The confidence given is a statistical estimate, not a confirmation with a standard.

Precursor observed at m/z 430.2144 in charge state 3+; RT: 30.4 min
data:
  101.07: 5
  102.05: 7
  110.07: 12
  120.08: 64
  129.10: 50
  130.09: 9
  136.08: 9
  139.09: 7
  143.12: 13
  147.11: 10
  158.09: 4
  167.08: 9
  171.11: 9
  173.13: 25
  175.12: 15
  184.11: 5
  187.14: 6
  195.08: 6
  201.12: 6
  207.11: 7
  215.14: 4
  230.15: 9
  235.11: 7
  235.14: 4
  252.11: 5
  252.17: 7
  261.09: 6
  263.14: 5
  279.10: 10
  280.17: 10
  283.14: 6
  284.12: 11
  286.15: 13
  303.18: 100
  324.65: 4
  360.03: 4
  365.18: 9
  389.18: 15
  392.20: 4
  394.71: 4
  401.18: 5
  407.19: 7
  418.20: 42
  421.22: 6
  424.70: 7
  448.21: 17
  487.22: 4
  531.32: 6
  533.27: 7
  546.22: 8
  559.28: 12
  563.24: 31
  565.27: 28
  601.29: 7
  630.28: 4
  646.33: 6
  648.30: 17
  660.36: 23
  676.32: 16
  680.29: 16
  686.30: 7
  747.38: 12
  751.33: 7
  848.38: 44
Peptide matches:
#1 NPTKPADFDQR - confident
Modified residues: none
Theoretical neutral mass: 1287.6208 Da
Precursor error: +0.5 ppm
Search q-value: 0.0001
Taxon: Vibrio cholerae
Observed mass: 1287.621 Da
Peak annotations: y1 (175.12), y2 (303.18), y3 (418.20), y4 (565.27), y4(2+) (283.14), y5 (680.29), y6 (751.33), y7 (848.38), y7(2+) (424.70), y10(3+) (392.20), y1-NH3 (158.09), y2-NH3 (286.15), y3-NH3 (401.18), b2-NH3 (195.08), a2 (184.11), internal TK (230.15), internal PAD (284.12), internal PADFD (546.22), immonium Q (101.07), immonium F (120.08)

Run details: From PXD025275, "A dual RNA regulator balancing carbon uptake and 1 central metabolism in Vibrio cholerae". Taxonomy: Vibrio cholerae O1 biovar El Tor str. N16961. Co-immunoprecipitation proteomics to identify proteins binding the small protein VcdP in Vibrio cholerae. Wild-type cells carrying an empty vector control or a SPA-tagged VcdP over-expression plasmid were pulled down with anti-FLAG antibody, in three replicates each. Sample conditions: material: cell lysate immunoprecipitate; genotype: wild type with SPA-tagged vcdP over-expression plasmid; treatment: anti-FLAG pull-down; medium: LB; time: mid-log phase. The digesting enzyme was trypsin. Mass spectrometer: Q Exactive Plus. Fragmentation method: HCD.